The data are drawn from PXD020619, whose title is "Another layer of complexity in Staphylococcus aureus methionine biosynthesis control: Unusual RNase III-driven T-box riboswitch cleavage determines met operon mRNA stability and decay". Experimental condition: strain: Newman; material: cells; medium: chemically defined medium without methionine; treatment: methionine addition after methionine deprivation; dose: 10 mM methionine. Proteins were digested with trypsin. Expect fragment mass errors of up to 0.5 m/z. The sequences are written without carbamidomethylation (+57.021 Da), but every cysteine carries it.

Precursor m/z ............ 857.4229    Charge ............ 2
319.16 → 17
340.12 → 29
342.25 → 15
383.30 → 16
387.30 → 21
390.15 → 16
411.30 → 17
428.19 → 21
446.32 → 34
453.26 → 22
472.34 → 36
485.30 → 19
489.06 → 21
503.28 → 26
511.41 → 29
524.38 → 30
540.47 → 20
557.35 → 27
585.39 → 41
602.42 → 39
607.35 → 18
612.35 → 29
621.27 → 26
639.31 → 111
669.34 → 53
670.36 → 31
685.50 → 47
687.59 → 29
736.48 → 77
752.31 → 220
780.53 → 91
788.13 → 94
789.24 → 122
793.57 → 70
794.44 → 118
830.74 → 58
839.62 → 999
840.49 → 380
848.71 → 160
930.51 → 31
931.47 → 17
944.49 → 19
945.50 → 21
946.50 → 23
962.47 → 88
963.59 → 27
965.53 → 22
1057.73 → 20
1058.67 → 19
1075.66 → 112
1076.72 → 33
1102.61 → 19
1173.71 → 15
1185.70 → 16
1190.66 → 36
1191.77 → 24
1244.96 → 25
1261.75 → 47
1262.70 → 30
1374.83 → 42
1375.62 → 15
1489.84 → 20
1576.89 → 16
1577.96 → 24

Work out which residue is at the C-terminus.
Lysine [K].

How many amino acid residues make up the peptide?
It has 16 residues.

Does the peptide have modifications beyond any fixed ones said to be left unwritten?
Yes, the peptide bears a heavy SILAC label on K16.

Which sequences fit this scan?
HSDIADLVNHTNGQGK(+8.01)
Assignment confidence: 99%

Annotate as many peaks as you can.
340.12 (b3) | 453.26 (b4) | 511.41 (y5) | 524.38 (b5) | 612.35 (y6) | 621.27 (b6-18) | 639.31 (b6) | 736.48 (y14-18^2) | 752.31 (b7) | 789.24 (y15^2) | 848.71 (prec-18^2) | 945.50 (y9-17) | 962.47 (y9) | 963.59 (y9 M+1) | 965.53 (b9) | 1075.66 (y10) | 1076.72 (y10 M+1) | 1102.61 (b10) | 1190.66 (y11) | 1191.77 (y11 M+1) | 1261.75 (y12) | 1262.70 (y12 M+1) | 1489.84 (y14)

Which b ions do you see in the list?
b3, b4, b5, b6, b7, b9 and b10.

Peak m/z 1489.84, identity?
m/z 1489.84: y14, the last 14 residues (DIADLVNHTNGQGK), charge 1+.